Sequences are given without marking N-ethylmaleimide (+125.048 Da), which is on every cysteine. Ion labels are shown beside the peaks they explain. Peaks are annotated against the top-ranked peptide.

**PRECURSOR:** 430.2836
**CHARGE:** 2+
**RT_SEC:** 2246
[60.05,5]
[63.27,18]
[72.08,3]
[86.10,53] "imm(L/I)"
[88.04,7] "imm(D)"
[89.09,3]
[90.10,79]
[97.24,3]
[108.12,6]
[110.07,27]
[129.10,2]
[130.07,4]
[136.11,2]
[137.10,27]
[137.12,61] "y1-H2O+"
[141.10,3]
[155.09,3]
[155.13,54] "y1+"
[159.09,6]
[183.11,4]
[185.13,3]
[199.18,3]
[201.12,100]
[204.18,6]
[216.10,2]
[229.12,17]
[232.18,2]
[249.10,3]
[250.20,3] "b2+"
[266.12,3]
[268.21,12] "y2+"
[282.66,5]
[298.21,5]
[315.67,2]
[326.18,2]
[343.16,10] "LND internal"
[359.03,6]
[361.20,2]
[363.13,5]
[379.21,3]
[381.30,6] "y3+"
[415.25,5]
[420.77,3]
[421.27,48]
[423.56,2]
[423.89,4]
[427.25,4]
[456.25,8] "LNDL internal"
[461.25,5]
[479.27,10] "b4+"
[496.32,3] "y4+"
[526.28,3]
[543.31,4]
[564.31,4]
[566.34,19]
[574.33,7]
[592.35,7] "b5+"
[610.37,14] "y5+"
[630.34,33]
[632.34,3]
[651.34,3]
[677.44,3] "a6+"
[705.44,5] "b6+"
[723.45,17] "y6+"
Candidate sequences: {"K(+8)LNDLIK(+8)": 0.99}
Modified residues: a heavy SILAC label on K1 and a heavy SILAC label on K7
Monoisotopic mass: 858.5510 Da
Precursor mass error: +2.0 ppm
Bonds covered: 6 of 6
Organism: Drosophila melanogaster
Precursor neutral mass: 858.553 Da
Residues the ladder does not order: none

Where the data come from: The sample analysed here came from Drosophila melanogaster. Recorded for this sample: strain: S2R+; material: cells; silac mix: Hakai knockdown (heavy) vs lacZ control knockdown (light), forward. Enzymatic digestion was performed using trypsin. Fragmentation by HCD; spectra measured on Q Exactive Plus.